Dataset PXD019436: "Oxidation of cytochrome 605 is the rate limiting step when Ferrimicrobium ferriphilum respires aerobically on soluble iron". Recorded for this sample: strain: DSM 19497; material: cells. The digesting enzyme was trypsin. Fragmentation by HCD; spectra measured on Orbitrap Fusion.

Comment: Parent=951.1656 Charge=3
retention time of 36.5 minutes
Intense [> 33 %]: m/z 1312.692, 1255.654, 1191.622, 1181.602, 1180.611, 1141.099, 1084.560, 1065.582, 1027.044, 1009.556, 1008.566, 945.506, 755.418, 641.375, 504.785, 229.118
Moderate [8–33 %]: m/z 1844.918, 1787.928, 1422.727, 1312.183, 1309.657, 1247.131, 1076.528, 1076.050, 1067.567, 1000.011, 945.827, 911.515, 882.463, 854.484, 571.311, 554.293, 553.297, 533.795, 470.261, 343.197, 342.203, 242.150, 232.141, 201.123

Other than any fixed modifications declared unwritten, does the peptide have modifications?
Yes, the peptide is modified: deamidation on Q14.

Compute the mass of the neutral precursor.
Take the m/z, subtract 1.00728, multiply what remains by 3, and you get 2850.475 Da.

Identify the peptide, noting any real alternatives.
{"VEIQTIDYPKLELQ[+0.9840]DGPGVNPVNVGR": "98%"}

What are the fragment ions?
[(641.375, "y6"), (755.418, "y7"), (229.118, "b2"), (1191.622, "y22^2"), (1084.560, "y20^2"), (1065.582, "y11"), (1027.044, "y19^2"), (1008.566, "y10"), (945.506, "y18^2"), (1141.099, "y21^2"), (504.785, "y10^2"), (1255.654, "y23^2"), (1312.692, "y24^2 isotope"), (1180.611, "y12"), (342.203, "b3"), (1247.131, "y23-17^2"), (242.150, "int. IQ"), (201.123, "a2"), (854.484, "y8"), (1309.657, "y13"), (571.311, "b5"), (232.141, "y2"), (911.515, "y9"), (553.297, "b5-18"), (470.261, "b4"), (343.197, "int. IQT"), (1312.183, "y24^2"), (1422.727, "y14"), (1076.050, "y20-17^2")]

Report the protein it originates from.
Glutathione-independent formaldehyde dehydrogenase (fdhA, A0A0D8FW21), residues 15 to 40.